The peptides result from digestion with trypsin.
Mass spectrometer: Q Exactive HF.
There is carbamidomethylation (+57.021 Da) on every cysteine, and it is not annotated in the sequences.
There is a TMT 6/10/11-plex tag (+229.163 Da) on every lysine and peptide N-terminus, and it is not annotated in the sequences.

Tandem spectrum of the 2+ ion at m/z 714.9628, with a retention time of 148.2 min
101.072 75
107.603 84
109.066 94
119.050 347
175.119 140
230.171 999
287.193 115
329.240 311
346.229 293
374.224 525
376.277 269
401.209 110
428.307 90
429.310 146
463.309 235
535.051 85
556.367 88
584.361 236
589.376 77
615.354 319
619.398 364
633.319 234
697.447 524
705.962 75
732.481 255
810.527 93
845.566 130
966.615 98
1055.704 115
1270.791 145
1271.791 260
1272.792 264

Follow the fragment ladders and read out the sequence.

A precursor at m/z 714.9628 with charge 2+ means a neutral mass of 1427.911 Da.

With water plus a proton (19.018) as the starting point, the y ladder from the C-terminus reads:
y1 376.277: +357.259 = K(+229.16)
y2 463.309: +87.032 = S
y? 619.398: +156.089 = tentatively R, or G + V, order unknown
y? 732.481: +113.083 = L/I
y? 845.566: +113.085 = L/I
y? 1055.704: +210.138 = tentatively L/I + P, order unknown
Last y ion to MH+: 373.21 = tentatively G + S, after taking off the terminal +229.16, order unknown

Here is the b series, read from the N-terminus and starting from a proton (1.007):
b1 287.193: +286.186 = G with the terminal +229.16
b2 374.224: +87.031 = S
b4 584.361: +210.137 = tentatively L/I + P, order unknown
b5 697.447: +113.086 = L/I
b6 810.527: +113.080 = L/I
b? 966.615: +156.088 = tentatively R, or G + V, order unknown
Delta (MH+ - H2O - last b): 444.29 = tentatively K(+229.16) + S, order unknown

Partial sequence: GS[210.137]LL[156.088]SK. Mass does not tell L from I, so L stands for either.

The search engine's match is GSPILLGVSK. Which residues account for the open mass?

210.137 Da is PI, whose residues add up to 210.137.
156.088 Da is GV, whose residues add up to 156.090.
Peptide mass: 1427.912 Da (calculated).

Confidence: 99%
Interpreted peaks: cleaved tag (230.171), b1 (287.193), a2 (346.229), b2 (374.224), y1 (376.277), y2 (463.309), a4 (556.367), b4 (584.361), y4 (619.398), b5 (697.447), prec-18^2 (705.962), y5 (732.481), b6 (810.527), y6 (845.566), b8 (966.615), y8 (1055.704)